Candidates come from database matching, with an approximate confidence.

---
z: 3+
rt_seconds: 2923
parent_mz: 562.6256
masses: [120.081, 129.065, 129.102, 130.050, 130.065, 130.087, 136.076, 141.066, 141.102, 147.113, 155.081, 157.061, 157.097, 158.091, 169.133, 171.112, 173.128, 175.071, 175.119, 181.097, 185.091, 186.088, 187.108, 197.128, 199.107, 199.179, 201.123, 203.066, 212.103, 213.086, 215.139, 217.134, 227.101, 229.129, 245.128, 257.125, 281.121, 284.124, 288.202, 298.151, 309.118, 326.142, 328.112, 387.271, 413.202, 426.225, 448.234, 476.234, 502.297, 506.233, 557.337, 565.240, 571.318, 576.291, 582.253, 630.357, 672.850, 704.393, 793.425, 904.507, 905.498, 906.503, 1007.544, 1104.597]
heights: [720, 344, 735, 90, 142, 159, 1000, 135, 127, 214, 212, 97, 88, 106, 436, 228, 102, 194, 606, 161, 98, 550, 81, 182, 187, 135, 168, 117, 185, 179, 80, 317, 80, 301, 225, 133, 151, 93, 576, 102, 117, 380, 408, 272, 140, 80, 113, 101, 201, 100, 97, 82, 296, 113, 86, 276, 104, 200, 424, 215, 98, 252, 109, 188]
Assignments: {"129.07": "b2", "136.08": "imm Y", "158.09": "a3", "175.12": "y1", "186.09": "b3", "212.10": "int PGG", "229.13": "a4", "257.13": "b4", "326.14": "int PGGN", "387.27": "y3", "502.30": "y4", "565.24": "b8-17", "582.25": "b8", "630.36": "y5", "793.43": "y6", "906.50": "y7", "1007.54": "y8", "1104.60": "y9"}
Ranking:
1. AGGAPGGNPTLYQDLVR, 99%
Molecular formula: C73H116N22O24; Calculated mass: 1684.8533 Da; Error: +1.0 ppm; Explained intensity: 38%; Precursor neutral mass: 1684.855 Da

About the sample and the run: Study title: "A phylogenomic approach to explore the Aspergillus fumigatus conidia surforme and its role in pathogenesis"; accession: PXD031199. Sample conditions: material: conidial surface peptides (trypsin shaving); medium: potato dextrose agar. The protease used was trypsin. Tandem mass spectra were obtained on Q Exactive HF.